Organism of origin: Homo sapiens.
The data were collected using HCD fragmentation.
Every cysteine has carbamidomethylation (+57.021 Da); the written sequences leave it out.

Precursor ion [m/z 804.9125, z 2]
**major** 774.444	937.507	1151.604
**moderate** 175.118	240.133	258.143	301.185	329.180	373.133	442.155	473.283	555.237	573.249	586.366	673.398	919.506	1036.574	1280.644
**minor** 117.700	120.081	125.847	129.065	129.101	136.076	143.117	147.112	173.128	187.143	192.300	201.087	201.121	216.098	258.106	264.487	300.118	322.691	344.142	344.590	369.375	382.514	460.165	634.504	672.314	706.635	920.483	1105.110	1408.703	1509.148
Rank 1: LSGAEDVYTSLGQLR (prob. 99%)
Elemental formula: C69H113N19O25 | Matched intensity: 85% | Protein: Carboxy-terminal domain RNA polymerase II polypeptide A small phosphatase 2 (CTDSP2, O14595) | Stretches of unproven order: L1-S2, G12-L14
Marked peaks:
937.507 y8
774.444 y7
1151.604 y10
673.398 y6
473.283 y4
1280.644 y11
1036.574 y9
175.118 y1
555.237 b6-18
301.185 a4
240.133 b3-18
258.143 b3
586.366 y5
329.180 b4
373.133 internal-GAED
573.249 b6
672.314 b7
1408.703 y13
920.483 y8-17
173.128 a2
216.098 internal-SGA
201.121 b2
344.142 internal-EDV
129.065 internal-GA
201.087 internal-AE
258.106 internal-GAE
136.076 immonium Y